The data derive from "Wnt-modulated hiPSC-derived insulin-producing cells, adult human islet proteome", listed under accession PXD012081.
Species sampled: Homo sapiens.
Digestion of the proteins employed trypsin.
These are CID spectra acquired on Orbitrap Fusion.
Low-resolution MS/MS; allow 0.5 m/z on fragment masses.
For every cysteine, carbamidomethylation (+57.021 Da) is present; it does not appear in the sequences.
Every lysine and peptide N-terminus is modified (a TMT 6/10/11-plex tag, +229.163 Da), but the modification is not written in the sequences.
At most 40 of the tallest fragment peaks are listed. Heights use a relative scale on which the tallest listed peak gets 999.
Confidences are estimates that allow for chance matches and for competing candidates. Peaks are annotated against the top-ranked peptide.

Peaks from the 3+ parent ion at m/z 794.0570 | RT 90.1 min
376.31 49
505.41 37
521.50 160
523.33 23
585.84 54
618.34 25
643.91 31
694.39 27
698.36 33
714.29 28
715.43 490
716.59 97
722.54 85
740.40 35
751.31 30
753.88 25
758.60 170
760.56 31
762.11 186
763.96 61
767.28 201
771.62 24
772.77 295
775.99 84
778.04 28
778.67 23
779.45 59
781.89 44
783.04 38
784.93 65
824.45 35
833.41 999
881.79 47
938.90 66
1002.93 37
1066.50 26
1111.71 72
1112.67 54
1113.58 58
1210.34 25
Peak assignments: 376.31 is y1 | 505.41 is y2 | 521.50 is b6²⁺ | 585.84 is b7²⁺ | 618.34 is y3 | 694.39 is b9²⁺ | 698.36 is y4-NH3 | 715.43 is y4 | 716.59 is y4 13C | 767.28 is b10-H2O²⁺ or b10-NH3²⁺ | 775.99 is b10²⁺ | 779.45 is b4-H2O | 833.41 is b11²⁺ | 1002.93 is b14²⁺
First choice: YFTREDEGCYDPLEK, 0.99
Matched intensity: 59%
Bonds covered: 8 of 14
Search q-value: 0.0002
Protein: Carboxypeptidase Z (CPZ, Q66K79)
Protein positions: 149-163
Protein's organism: Homo sapiens
Residues the ladder does not order: Y1-D6, G8-C9